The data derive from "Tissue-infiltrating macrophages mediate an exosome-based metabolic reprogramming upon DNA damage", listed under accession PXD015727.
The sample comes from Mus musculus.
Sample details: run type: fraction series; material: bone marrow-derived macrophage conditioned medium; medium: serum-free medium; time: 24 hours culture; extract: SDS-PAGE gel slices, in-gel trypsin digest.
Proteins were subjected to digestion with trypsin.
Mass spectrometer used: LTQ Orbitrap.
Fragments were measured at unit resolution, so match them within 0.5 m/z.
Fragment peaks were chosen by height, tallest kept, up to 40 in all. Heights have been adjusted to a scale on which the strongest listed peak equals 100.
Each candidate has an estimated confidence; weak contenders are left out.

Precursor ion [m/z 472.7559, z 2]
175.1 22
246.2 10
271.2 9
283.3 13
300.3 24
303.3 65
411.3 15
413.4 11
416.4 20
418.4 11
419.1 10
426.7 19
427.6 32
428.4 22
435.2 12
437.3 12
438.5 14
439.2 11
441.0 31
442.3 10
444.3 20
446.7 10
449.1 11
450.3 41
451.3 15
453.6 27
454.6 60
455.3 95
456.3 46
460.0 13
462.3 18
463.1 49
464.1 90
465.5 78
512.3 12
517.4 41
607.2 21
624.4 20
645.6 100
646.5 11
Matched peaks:
y1 175.1
y2 246.2
b2-NH3 283.3
b2 300.3
y3 303.3
b3-NH3 411.3
y4 416.4
precursor-H2O²⁺ 464.1
b4-NH3 512.3
y5 517.4
b5-H2O 624.4
y6 645.6
y6 M+1 646.5
Sequences that fit:
1. (cam)-NQQTIGAR (0.55)
Precursor neutral mass: 943.497 Da